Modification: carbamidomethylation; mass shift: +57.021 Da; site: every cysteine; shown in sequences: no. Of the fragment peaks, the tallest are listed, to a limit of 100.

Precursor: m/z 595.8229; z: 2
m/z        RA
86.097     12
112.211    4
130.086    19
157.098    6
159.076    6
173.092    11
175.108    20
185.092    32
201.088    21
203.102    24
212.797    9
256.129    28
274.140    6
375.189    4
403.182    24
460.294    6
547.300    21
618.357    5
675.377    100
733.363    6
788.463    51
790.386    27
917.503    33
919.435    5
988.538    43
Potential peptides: {"TTAEIGSAITAR": 0.99}
Elemental formula: C49H87N15O19 | Calculated monoisotopic mass: 1189.6303 Da | Error: +0.8 ppm | Cleavages seen: 6 of 11 | Precursor neutral mass: 1189.631 Da | Stretches of unproven order: S7-A8, I9-R12
Peak labels: 86.097 = immonium L/I, 159.076 = int. SA, 173.092 = int. TA, 175.108 = a2, 185.092 = b2-H2O, 201.088 = int. AE, 203.102 = b2, 256.129 = b3-H2O, 274.140 = b3, 375.189 = a4, 403.182 = b4, 460.294 = y4, 618.357 = y6, 675.377 = y7, 788.463 = y8, 917.503 = y9, 988.538 = y10

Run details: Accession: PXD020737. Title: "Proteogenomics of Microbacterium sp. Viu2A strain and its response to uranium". Biological source: Microbacterium sp. Conditions of this sample: strain: Viu2A. The digesting enzyme was trypsin. Spectra were acquired on Q Exactive HF.